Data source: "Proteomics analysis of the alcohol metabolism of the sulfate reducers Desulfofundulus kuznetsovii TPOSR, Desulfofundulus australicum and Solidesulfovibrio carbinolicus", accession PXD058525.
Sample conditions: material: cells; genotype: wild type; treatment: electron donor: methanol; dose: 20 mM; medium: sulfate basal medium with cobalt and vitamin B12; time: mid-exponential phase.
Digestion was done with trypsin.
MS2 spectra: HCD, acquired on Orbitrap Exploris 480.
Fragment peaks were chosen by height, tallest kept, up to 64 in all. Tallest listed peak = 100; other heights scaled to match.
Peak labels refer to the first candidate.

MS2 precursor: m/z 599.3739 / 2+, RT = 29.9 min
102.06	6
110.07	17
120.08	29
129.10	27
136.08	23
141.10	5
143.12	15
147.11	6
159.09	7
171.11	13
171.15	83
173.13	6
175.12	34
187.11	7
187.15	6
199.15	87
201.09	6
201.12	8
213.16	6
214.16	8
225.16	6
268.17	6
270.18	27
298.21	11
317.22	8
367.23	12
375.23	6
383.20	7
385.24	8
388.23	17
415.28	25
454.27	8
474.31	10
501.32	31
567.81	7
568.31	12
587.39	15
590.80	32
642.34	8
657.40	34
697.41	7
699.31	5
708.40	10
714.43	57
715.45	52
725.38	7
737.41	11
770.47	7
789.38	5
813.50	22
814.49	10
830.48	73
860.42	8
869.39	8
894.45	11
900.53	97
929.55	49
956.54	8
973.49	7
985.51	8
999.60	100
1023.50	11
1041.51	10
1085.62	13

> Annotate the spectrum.
999.60	y10
900.53	y9
199.15	b2
171.15	a2
714.43	y7
175.12	y1
501.32	y5
813.50	y8
388.23	y4
367.23	b4-H2O
298.21	b3
385.24	b4
187.11	internal VS
697.41	b7
213.16	internal VI

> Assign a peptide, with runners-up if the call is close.
#1 VVVSVNVIGGVR	very high
Likely interfering peptide: LGVVDGALVTVR/2 at m/z 599.86, with b2 171.11, b3 270.18, y3 375.23, y4 474.31, y5 587.39, y7 715.45, y8 830.48, y9 929.55